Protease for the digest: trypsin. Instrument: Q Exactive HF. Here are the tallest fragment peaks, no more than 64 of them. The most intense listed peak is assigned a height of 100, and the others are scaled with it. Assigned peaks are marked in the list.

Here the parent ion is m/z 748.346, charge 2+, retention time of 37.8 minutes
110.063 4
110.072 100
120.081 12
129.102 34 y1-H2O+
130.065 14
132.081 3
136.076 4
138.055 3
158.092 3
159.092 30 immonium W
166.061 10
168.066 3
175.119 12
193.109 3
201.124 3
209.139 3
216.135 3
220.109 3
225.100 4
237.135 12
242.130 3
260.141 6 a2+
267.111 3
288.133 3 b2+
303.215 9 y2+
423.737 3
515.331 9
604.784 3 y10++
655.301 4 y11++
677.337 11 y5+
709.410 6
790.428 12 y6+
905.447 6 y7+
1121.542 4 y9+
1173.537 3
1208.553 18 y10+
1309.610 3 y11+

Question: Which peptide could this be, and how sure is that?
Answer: WTSTDDIC[Carbamidomethyl]VDRK
Reliability: 99%
Runners-up: n/a

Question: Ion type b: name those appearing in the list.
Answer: b2.

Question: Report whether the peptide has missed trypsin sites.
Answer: Number missed: 1, directly after R11.

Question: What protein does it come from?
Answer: Sushi domain-containing protein (DPMN_150157, A0A9D4FFV8), residues 310 to 321.